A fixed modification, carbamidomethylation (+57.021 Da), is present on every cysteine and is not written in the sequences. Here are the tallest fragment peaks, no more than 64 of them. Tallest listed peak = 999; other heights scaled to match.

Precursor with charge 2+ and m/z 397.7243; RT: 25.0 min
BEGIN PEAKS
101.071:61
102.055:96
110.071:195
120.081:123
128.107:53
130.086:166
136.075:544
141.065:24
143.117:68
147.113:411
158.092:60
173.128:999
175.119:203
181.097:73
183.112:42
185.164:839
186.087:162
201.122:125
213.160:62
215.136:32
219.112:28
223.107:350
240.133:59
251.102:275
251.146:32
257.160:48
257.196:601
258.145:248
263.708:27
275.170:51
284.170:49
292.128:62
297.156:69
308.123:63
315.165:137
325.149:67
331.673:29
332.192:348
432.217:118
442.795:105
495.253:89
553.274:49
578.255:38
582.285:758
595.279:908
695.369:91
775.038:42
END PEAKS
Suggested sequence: VISYGQK
How sure: confident
Modifications: none
Theoretical neutral mass: 793.4334 Da
Error: +0.8 ppm
Intensity explained: 65%
From protein: Uncharacterized protein (HMPREF9195_00522, A0AA87NUL4)
Observed mass: 793.434 Da
Assignments:
m/z 147.11: y1
m/z 275.17: y2
m/z 332.19: y3
m/z 495.25: y4
m/z 582.29: y5
m/z 695.37: y6
m/z 213.16: b2
m/z 130.09: y1-NH3
m/z 257.16: y2-H2O
m/z 258.15: y2-NH3
m/z 315.17: y3-NH3
m/z 185.16: a2
m/z 158.09: GQ-CO internal
m/z 173.13: IS-CO internal
m/z 183.11: IS-H2O internal
m/z 186.09: GQ internal
m/z 201.12: IS internal
m/z 223.11: SY-CO internal
m/z 251.10: SY internal
m/z 308.12: SYG internal
m/z 101.07: Q immonium
m/z 136.08: Y immonium

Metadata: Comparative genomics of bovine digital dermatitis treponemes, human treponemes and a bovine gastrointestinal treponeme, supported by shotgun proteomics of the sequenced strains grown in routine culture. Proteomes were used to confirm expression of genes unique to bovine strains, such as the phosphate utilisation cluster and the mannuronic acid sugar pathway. The sample: material: cell pellet. The enzyme used for digestion was trypsin. For these measurements the instrument was Q Exactive.